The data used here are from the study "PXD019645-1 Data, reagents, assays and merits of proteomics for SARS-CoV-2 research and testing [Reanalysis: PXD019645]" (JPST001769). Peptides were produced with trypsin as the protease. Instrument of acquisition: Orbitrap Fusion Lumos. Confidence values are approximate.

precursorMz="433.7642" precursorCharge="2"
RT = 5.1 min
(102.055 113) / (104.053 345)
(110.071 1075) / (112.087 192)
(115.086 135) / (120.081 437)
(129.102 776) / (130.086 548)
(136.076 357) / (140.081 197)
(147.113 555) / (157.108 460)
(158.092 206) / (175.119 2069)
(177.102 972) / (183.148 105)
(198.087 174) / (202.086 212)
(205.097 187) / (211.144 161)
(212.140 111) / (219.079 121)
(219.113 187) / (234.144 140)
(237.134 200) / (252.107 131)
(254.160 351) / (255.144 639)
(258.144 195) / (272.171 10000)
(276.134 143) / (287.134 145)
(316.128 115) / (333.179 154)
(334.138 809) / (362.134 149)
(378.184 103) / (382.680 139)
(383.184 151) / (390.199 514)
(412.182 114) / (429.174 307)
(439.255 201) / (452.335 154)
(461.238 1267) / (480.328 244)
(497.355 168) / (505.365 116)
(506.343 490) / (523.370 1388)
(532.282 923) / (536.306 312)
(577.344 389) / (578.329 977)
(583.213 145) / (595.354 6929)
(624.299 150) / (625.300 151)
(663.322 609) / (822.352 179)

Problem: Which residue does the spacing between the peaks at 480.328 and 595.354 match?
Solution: The spacing of 115.026 matches aspartate (D), whose residue mass is 115.027.

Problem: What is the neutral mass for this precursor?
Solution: The m/z less the proton mass (1.00728), all multiplied by 2, is 865.514 Da.

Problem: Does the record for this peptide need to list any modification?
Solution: No, none.

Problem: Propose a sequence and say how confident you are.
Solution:
  RPLLDPR (highly likely, 95%)

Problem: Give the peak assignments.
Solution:
175.12	y1
272.17	y2
254.16	b2
480.33	b4
595.35	b5
157.11	y1-H2O
158.09	y1-NH3
255.14	y2-NH3
237.13	b2-NH3
577.34	b5-H2O
578.33	b5-NH3
452.34	a4
183.15	internal PL-CO
211.14	internal PL
439.26	internal PLLD
536.31	internal PLLDP
112.09	Imm-R-NH3

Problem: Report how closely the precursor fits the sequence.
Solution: Compared with the calculated m/z (433.7640), the error amounts to +0.5 ppm.